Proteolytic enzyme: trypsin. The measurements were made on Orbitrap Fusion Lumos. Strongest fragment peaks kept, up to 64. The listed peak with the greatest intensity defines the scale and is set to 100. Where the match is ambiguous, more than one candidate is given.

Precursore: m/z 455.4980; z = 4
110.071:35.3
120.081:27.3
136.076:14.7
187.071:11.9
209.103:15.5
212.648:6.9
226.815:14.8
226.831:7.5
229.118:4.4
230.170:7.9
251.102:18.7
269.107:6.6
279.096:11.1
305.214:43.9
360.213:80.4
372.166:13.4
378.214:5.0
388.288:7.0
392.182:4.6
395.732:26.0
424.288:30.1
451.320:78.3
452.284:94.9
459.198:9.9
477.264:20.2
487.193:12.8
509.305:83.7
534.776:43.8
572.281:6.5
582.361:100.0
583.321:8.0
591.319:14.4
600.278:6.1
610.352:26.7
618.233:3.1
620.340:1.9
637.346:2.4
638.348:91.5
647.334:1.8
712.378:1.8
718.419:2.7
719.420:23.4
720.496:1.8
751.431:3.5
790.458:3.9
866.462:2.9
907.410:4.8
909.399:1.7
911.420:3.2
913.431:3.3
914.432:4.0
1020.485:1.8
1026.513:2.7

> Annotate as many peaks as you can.
m/z 110.07: imm(H)
m/z 120.08: imm(F)
m/z 136.08: imm(Y)
m/z 187.07: internal-GE
m/z 209.10: internal-AH
m/z 229.12: internal-LD
m/z 251.10: internal-DY-CO
m/z 269.11: internal-HM
m/z 279.10: internal-DY
m/z 305.21: cleaved tag
m/z 360.21: y3²⁺
m/z 372.17: internal-YAH
m/z 392.18: internal-LDY
m/z 395.73: y4²⁺
m/z 424.29: a1
m/z 451.32: y1
m/z 452.28: b1
m/z 477.26: y5²⁺
m/z 487.19: internal-DYAH
m/z 509.31: b2
m/z 534.78: y6²⁺
m/z 582.36: y2
m/z 591.32: y7²⁺
m/z 610.35: a3
m/z 620.34: b3-H2O
m/z 638.35: b3
m/z 647.33: y8-NH3²⁺
m/z 719.42: y3
m/z 751.43: b4
m/z 790.46: y4
m/z 866.46: b5

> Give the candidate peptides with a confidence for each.
(+304.21)-FGELDYAHMK(+304.21), confident

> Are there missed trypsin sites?
The peptide contains none.

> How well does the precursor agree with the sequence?
-0.1 ppm, based on a calculated m/z of 455.4981.

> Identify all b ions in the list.
b1, b2, b3, b4 and b5.

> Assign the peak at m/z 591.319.
The identity of the m/z 591.319 peak is y7²⁺: the last 7 residues (LDYAHMK), charge 2+.